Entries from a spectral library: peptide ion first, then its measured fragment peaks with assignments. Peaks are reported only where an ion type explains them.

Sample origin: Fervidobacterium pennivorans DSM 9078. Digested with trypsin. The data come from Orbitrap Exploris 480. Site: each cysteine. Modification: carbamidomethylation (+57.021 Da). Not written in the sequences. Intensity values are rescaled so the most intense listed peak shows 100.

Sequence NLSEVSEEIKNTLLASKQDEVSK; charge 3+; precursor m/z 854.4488
129.102,25% [y1-H2O+];
147.113,8% [y1+];
200.139,100% [a2+];
228.134,48% [b2+];
234.144,12% [y2+];
315.167,8% [b3+];
346.125,7% [int SEE];
426.199,11% [b4-H2O+];
705.338,8% [y6+];
902.002,8% [y16++];
920.470,14% [y8+];
966.517,7% [y17++];
991.511,26% [y9+];
1001.522,7% [y18-NH3++];
1010.035,27% [y18++];
1059.568,16% [y19++];
1104.580,25% [y10+];
1115.578,7% [y20-NH3++];
1124.092,11% [y20++];
1158.591,9% [y21-H2O++];
1167.610,39% [y21++];
1432.773,13% [y13+]
P(correct): 99%

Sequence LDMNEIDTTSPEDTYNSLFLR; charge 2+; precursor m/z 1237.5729
175.119,14% [y1+];
226.082,4% [int NE-H2O];
229.118,9% [b2+];
244.093,21% [int NE];
246.090,10% [int MN];
247.072,3% [int DM];
288.202,7% [y2+];
357.176,12% [int NEI];
360.158,3% [b3+];
361.116,6% [int DMN];
375.132,13% [int MNE];
435.270,13% [y3+];
457.172,4% [b4-NH3+];
472.205,10% [int NEID];
474.201,7% [b4+];
488.217,4% [int MNEI];
490.159,17% [int DMNE];
548.354,5% [y4+];
575.247,6% [a5+];
585.238,3% [b5-H2O+];
586.214,13% [b5-NH3+];
603.243,33% [b5+];
635.385,8% [y5+];
688.331,3% [a6+];
699.303,5% [b6-NH3+];
716.325,8% [b6+];
749.429,9% [y6+];
831.352,5% [b7+];
912.492,9% [y7+];
914.399,3% [b8-H2O+];
932.401,3% [b8+];
1013.540,29% [y8+];
1128.563,11% [y9+];
1239.588,5% [y10-H2O+];
1336.639,4% [y11-H2O+];
1337.645,4% [y11-NH3+];
1354.662,100% [y11+];
1423.692,3% [y12-H2O+];
1424.675,4% [y12-NH3+];
1441.694,61% [y12+];
1542.741,35% [y13+];
1643.797,27% [y14+];
1758.823,49% [y15+];
1854.870,3% [y16-NH3+];
1871.898,15% [y16+];
2000.927,3% [y17+]
P(correct): 99%